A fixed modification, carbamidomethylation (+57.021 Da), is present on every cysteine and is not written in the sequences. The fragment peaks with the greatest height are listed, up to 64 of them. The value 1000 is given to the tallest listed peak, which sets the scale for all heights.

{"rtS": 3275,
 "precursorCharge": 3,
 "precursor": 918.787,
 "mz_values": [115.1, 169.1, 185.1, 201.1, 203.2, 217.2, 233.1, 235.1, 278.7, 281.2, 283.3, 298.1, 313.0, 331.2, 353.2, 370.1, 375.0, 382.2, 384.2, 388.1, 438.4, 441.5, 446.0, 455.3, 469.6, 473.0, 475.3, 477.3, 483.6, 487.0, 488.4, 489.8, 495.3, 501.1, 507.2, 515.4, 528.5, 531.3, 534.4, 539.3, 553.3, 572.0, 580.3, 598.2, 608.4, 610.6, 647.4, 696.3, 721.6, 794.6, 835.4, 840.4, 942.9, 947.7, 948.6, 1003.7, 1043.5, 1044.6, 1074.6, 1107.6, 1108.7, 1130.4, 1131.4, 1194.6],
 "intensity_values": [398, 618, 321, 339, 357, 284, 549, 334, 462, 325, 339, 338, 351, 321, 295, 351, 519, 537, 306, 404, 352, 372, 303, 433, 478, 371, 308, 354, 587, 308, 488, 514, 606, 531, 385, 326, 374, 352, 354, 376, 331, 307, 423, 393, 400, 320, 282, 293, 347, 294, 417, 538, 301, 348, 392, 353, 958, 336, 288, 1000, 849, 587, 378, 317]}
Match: YAM[Oxidation]ILPELIGGSADLSPSNLTM[Oxidation]WSR
Match probability: 0.90
Other contenders: none
Bond coverage: 9 of 24; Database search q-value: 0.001; Protein: Transketolase (tkt, P57195); Protein positions: 368-392; Observed mass: 2753.339 Da; Residues whose order the peaks leave open: Y1-A2, E7-L8, I9-L15, P17-L20, T21-R25
Peak annotations:
mz,ion
1107.6,y9
1108.7,y9 isotope
495.3,b4
382.2,b3
608.4,b5
947.7,b8
235.1,b2
1194.6,y10
353.2,b6++
696.3,y5
217.2,b2-H2O

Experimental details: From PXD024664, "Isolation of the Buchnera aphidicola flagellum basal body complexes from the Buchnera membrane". Organism: Buchnera aphidicola str. APS (Acyrthosiphon pisum). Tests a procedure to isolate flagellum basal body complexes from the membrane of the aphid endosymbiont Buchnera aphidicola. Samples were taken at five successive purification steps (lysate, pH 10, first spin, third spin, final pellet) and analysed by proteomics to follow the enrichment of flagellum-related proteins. Sample conditions: strain: APS (symbiont of Acyrthosiphon pisum); material: Buchnera cells isolated from pea aphids; host: Acyrthosiphon pisum line LSR1, 4th instar. The digesting enzyme was trypsin. For these measurements the instrument was Orbitrap Fusion. Fragment masses are of low resolution, good to about 0.5 m/z.